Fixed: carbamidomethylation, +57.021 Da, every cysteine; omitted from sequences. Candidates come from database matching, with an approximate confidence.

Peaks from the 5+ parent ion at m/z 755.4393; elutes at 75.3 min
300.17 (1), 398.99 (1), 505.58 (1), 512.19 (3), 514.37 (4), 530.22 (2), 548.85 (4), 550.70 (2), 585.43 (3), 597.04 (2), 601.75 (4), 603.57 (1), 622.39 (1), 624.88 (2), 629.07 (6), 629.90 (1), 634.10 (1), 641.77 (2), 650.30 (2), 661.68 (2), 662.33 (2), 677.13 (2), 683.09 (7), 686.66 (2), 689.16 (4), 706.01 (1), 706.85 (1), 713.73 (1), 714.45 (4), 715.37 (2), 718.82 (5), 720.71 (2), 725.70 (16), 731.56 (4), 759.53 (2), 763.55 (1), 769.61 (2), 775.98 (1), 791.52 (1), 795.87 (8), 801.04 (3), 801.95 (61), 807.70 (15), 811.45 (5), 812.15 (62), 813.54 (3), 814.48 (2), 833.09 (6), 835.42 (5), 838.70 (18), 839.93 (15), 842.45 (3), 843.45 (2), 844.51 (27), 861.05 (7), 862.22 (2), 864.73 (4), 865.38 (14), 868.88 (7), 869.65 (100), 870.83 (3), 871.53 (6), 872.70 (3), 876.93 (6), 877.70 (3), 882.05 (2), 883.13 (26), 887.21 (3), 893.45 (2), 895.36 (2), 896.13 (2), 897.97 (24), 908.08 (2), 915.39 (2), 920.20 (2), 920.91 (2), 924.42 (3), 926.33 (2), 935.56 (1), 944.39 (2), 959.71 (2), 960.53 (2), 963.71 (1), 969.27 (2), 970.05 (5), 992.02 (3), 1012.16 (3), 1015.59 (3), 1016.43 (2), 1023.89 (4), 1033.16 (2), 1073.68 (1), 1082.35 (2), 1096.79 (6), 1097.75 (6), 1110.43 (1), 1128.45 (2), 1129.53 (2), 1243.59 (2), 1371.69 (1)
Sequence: DAITEPLKFIDQPLPIIKAENKEAAPAKKAEKKK
Confidence: firm
Could also be: n/a
Modifications: none
Monoisotopic mass: 3772.1502 Da
Explained intensity: 16%
Cleavages seen: 4 of 33
Protein: Elongation factor 1-gamma (tef3, P40921)
Species: Schizosaccharomyces pombe
Measured neutral mass: 3772.160 Da
Stretches of unproven order: D1-F9, I10-D11, P13-L14, P15-K34
Peak identities:
* 1096.79 = y20^2
* 801.95 = y22^3
* 844.51 = y23^3
* 1015.59 = b9
* 512.19 = b5-H2O
* 1016.43 = b9 M+1

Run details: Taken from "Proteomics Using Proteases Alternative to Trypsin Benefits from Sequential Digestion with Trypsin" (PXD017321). Species sampled: Schizosaccharomyces pombe OY26. Sample details: strain: oy26; material: whole cell lysate; extract: in-gel digest with AspN. The peptides result from digestion with Asp-N. Instrument: LTQ Orbitrap Elite; fragmentation: CID. Fragment tolerance: 0.5 m/z.